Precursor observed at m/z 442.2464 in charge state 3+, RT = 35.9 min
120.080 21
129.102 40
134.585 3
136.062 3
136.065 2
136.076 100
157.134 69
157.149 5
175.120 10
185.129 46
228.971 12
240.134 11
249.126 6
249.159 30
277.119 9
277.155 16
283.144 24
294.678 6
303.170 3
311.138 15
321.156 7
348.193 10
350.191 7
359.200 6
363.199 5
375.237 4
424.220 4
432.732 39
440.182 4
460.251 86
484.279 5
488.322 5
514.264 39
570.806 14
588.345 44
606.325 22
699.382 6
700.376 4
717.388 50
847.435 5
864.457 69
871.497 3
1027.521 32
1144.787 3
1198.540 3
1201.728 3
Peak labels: y1 +R 175.120; y3 +ST 363.199; y4 +P 460.251; y5 +K 588.345; y5(2+) 294.678; y6 +E 717.388; y6(2+) 359.200; y7 +F 864.457; y7(2+) 432.732; y8 +Y 1027.521; y8(2+) 514.264; y9(2+) +L 570.806; y10(2+) +A 606.325; b2 +IA 185.129; y6-H2O 699.382; y6-H2O(2+) 350.191; y7-NH3 847.435; y7-NH3(2+) 424.220; a2 157.134; int LY-CO 249.159; int FE 277.119; int LY 277.155; int YF-CO 283.144; int YF 311.138; int ALY 348.193; int YFE 440.182; imm(F) 120.080; imm(Y) 136.076
Top candidate: IALYFEKPSTR (very high)
Elemental formula: C62H97N15O17; Mass error: -1.0 ppm; Explained intensity: 87%; Backbone bonds with an ion: 9 of 10; Order not fixed by the main ion series: S9-T10

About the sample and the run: Sample conditions: organism: Metallosphaera javensis; material: whole cells; treatment: none (host monoculture). The sample was digested using trypsin. The spectra come from Orbitrap Exploris 480, and fragmentation was by HCD.